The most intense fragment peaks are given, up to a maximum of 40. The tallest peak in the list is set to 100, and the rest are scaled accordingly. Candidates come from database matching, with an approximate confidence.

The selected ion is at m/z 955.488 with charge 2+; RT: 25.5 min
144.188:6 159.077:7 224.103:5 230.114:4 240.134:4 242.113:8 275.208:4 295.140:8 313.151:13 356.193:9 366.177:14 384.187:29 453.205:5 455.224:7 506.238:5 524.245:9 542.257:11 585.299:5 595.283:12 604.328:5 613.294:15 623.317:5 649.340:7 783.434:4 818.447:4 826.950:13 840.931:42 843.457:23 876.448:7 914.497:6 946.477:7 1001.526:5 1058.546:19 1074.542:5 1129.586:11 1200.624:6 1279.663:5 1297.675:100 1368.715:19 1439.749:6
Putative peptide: SAAPGSAAPAAGSAPAAAEEKK (0.99)
Modifications: none; Monoisotopic mass: 1908.9541 Da; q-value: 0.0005; Precursor neutral mass: 1908.961 Da; Order not shown by the fragments: S1-A2, P4-G5, P15-A17, A18-E20
Marked peaks: y2 +KK 275.208 | y5 +AEE 604.328 | y8 +PAA 843.457 | y9 +A 914.497 | y10 +S 1001.526 | y11 +G 1058.546 | y12 +A 1129.586 | y13 +A 1200.624 | y14 +P 1297.675 | y14²⁺ 649.340 | y15 +A 1368.715 | y16 +A 1439.749 | y19²⁺ +PGS 840.931 | y20²⁺ +A 876.448 | b2 +SA 159.077 | b3 +A 230.114 | b5 +PG 384.187 | b7 +SA 542.257 | b8 +A 613.294 | y14-H2O 1279.663 | b5-H2O 366.177 | b6-H2O 453.205 | b7-H2O 524.245 | b8-H2O 595.283 | a5 356.193 | a8 585.299 | precursor-H2O²⁺ 946.477 | int. PGS-H2O 224.103 | int. AAP 240.134 | int. PGS 242.113 | int. APGS 313.151 | int. PAAGSA 455.224

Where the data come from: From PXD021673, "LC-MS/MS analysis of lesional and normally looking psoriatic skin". Biological source: Homo sapiens. Conditions of this sample: material: healthy skin; clinical group: healthy volunteer. The digest was prepared with trypsin. Spectra were acquired by HCD fragmentation; the instrument was Q Exactive.